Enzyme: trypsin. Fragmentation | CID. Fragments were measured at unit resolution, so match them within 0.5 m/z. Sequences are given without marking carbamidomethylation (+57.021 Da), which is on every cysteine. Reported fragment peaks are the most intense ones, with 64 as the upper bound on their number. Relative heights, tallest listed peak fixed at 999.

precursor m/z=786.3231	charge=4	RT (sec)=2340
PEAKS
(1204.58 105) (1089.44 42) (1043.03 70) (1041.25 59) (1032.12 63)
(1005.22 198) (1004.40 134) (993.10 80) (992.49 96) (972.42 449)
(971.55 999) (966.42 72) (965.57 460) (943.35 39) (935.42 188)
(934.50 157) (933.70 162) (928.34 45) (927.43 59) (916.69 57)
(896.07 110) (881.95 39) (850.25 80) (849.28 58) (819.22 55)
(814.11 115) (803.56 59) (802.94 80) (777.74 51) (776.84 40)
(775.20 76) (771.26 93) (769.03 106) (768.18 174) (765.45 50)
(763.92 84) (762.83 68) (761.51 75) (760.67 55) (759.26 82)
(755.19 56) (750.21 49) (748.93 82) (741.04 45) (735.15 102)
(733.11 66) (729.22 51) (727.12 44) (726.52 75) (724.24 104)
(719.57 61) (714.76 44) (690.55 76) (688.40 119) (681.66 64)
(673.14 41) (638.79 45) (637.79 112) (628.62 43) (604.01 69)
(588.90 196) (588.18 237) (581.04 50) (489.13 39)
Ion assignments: y5 at 489.13, y7 at 735.15, y9 at 965.57, y19++ at 992.49, y20++ at 1043.03, y25+++ at 896.07, y26+++ at 933.70, y27+++ at 971.55, b11++ at 637.79, b13++ at 724.24, b19++ at 1032.12, b19+++ at 688.40, b20++ at 1089.44, b22++ at 1204.58, y9 13C at 966.42
Proposed peptide: MVLNNDQKDTDGDGRGDACDDDMDGDGIK
ID confidence: 99%
Alternatives: -
Modified residues: only the fixed ones | Chemical formula: C120H192N38O55S3 | Monoisotopic mass: 3141.2557 Da | Precursor mass error: +2.4 ppm | Intensity explained: 38% | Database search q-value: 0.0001